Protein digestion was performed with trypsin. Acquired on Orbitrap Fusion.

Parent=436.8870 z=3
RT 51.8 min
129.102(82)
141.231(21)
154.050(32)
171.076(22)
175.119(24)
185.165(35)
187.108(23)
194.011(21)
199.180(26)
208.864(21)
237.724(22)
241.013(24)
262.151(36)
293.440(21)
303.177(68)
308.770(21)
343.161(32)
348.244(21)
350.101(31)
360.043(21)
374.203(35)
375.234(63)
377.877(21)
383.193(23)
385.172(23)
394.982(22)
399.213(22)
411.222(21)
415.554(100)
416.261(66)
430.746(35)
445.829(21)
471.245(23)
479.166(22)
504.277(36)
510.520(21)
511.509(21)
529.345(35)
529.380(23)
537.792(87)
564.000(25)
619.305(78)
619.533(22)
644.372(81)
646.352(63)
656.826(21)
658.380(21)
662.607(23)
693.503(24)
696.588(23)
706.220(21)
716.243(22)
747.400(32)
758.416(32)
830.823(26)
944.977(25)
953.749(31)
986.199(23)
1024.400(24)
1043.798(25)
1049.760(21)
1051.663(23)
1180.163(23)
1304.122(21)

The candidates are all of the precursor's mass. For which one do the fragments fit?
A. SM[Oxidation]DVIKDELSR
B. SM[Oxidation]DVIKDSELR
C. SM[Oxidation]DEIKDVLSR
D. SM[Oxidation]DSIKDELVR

A
Matched b and y ions by option: 10 for A, 8 for B, 5 for C and 3 for D.

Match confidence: high
What each peak is:
175.119 → y1
262.151 → y2
375.234 → y3
504.277 → y4
619.305 → y5
747.400 → y6
374.203 → y6^2
430.746 → y7^2
537.792 → y9^2
350.101 → b3
171.076 → b2-64
385.172 → b4-64
415.554 → parent-64^3